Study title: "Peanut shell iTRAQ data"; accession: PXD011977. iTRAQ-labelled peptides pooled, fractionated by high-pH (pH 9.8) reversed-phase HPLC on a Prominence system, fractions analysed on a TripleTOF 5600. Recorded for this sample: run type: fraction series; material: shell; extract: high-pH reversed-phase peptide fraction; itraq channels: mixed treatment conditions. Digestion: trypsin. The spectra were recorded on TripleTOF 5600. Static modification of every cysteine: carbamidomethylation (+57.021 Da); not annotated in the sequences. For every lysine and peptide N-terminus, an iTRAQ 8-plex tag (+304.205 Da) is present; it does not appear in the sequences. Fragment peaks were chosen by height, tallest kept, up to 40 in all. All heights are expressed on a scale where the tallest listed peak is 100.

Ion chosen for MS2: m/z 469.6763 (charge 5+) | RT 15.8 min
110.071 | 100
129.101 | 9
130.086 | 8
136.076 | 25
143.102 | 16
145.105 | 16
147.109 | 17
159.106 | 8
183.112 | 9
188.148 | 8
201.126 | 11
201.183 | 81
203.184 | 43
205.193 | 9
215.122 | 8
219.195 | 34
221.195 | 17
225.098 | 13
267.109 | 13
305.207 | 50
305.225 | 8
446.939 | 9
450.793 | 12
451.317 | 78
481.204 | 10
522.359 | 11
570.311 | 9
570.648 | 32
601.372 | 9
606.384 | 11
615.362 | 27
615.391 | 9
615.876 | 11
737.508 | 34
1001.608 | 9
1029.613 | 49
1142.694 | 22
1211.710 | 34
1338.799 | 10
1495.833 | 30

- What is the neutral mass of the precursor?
  Mass (neutral) 2343.345 Da, computed as (m/z − 1.00728) × 5.

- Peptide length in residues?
  12 residues in total.

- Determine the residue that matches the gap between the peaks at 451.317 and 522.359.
  That is a gap of 71.042, so it matches alanine (A) (residue mass 71.037).

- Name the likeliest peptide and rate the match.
  KYELSHEVDLAK
Confidence: 0.99

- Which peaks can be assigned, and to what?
  y1 451.317
y2 522.359
b1 737.508
b2++ 450.793
b3 1029.613
b4 1142.694
b5++ 615.362
b7 1495.833
b9+++ 570.648
b5-H2O 1211.710
a3 1001.608
SH internal 225.098
HE internal 267.109
HEVD internal 481.204
imm(H) 110.071
imm(Y) 136.076